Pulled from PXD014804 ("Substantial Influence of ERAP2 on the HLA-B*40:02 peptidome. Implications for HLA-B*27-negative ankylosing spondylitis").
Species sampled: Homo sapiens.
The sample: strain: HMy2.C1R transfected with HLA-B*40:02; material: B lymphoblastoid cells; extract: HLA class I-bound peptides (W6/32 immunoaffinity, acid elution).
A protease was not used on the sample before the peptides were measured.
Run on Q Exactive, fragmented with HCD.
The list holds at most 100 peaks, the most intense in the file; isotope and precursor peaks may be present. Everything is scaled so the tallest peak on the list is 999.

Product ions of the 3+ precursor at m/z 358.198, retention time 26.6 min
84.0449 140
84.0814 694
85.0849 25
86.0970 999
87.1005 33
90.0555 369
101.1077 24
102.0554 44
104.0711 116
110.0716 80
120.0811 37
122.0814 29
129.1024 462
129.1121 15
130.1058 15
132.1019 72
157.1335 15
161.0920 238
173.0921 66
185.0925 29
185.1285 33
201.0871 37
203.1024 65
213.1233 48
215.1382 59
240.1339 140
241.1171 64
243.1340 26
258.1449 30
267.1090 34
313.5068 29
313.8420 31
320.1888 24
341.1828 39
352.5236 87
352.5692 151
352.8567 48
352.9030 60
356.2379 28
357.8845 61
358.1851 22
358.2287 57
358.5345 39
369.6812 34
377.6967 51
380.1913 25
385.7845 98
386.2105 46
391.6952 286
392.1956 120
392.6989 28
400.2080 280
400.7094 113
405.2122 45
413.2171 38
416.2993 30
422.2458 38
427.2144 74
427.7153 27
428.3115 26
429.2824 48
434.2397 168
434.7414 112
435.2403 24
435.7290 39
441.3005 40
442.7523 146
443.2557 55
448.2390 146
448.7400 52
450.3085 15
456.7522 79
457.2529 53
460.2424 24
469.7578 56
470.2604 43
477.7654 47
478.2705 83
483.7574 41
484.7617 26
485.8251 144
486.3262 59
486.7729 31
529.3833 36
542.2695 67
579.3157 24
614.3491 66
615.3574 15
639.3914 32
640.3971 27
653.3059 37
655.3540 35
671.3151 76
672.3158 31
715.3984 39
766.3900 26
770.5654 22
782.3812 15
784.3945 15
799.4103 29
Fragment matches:
Imm-E-H2O	84.0449
Imm-K-NH3	84.0814
Imm-K-NH3 isotope	85.0849
Imm-L/I	86.0970
Imm-L/I isotope	87.1005
y1	90.0555
a1	101.1077
Imm-E	102.0554
Imm-H	110.0716
Imm-F	120.0811
int. IA-CO	157.1335
y2	161.0920
int. IA	185.1285
b2-H2O	240.1339
b2-NH3	241.1171
b2	258.1449
int. EH	267.1090
prec-NH3^3	352.5236
prec-NH3^3 isotope	352.8567
int. EHI	380.1913
b6-NH3^2	391.6952
b6-NH3^2 isotope	392.1956
b6-NH3^2 2nd isotope	392.6989
b6^2	400.2080
b6^2 isotope	400.7094
b3	405.2122
b7-NH3^2	448.2390
b7-NH3^2 isotope	448.7400
b7^2	456.7522
b7^2 isotope	457.2529
b8-NH3^2	483.7574
int. FKEH	542.2695
b6-NH3	782.3812
b6	799.4103
Candidate: KEFKEHIAA
Est. probability: 95%
Next best: none
Modifications: none | Calculated monoisotopic mass: 1071.5713 Da | Intensity explained: 55% | Backbone bonds with an ion: 5 of 8 | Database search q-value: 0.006 | Residues the ladder does not order: K1-E2, K4-H6